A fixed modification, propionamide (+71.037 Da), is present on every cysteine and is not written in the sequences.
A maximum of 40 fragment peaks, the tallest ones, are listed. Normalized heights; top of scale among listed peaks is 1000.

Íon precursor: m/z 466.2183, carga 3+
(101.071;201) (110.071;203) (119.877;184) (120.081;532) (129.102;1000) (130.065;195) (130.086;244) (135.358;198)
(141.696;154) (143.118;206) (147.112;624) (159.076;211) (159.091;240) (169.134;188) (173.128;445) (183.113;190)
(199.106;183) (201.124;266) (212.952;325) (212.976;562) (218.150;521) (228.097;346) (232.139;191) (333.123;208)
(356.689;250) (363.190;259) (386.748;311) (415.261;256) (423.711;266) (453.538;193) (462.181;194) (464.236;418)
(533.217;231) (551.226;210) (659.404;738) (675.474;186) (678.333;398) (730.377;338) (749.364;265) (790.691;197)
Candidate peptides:
#1 SCAFAPADVTSEK - confident, 98%
PTMs: only the fixed ones
Calculated mass: 1395.6340 Da
Precursor mass error: -0.7 ppm
Explained intensity: 39%
Backbone bonds with an ion: 7 of 12
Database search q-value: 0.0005
Protein: 3-hydroxyacyl-CoA dehydrogenase type-2 (HSD17B10, O02691)
Species: Bos taurus
Precursor neutral mass: 1395.633 Da
Residues whose order the peaks leave open: S1-A3, F4-A5, D8-V9, S11-E12
Peak labels: 120.081 immonium F, 129.102 y1-H2O+, 130.086 y1-NH3+, 147.112 y1+, 333.123 b3+, 363.190 y3+, 423.711 y8++, 462.181 b4-H2O+, 464.236 y4+, 533.217 b5-H2O+, 551.226 b5+, 678.333 y6+, 749.364 y7+

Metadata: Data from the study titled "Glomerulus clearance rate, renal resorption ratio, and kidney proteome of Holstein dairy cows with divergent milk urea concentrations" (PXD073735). Species sampled: Bos taurus. Experimental condition: strain: German Holstein; material: kidney cortex and medulla; medium: total mixed ration, 15% crude protein. Protease used: trypsin. Source instrument: Q Exactive HF.